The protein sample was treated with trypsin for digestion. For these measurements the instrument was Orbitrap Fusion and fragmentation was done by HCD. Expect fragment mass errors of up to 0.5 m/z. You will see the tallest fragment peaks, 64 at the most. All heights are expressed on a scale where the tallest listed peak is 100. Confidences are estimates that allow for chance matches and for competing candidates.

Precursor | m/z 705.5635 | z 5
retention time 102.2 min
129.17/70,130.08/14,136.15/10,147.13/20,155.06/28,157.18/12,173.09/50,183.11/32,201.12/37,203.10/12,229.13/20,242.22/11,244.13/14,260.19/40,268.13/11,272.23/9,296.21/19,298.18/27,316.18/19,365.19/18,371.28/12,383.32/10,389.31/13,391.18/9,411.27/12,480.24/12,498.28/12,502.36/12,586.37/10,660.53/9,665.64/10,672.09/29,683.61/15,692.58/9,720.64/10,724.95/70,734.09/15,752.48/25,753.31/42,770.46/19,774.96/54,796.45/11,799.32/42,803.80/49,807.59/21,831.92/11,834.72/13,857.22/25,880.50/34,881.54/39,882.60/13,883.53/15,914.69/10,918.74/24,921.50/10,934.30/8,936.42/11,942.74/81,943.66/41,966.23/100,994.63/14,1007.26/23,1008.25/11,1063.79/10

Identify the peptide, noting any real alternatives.
EALDSLAADHDFLLKGDVFTKDQIESYIELK [0.99]

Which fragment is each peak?
129.17,y1-18
136.15,imm Y
147.13,y1
173.09,a2
183.11,b2-18
201.12,b2
242.22,y2-18
260.19,y2
296.21,b3-18
371.28,y3-18
389.31,y3
411.27,b4-18
498.28,b5-18
502.36,y4
683.61,y11^2
734.09,y12^2
752.48,y6
807.59,y13^2
834.72,y21^3
857.22,y14^2
880.50,y22^3
881.54,y7
882.60,y7 M+1
914.69,y15^2
966.23,y25^3
994.63,y8
1007.26,y17^2
1063.79,y18^2

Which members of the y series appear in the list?
y1, y2, y3, y4, y6, y7, y8, y11, y12, y13, y14, y15, y17, y18, y21, y22 and y25.

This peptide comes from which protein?
Glutamine synthetase (glnA, A0A147HXR5, Sphingomonas sanguinis), residues 418 to 448.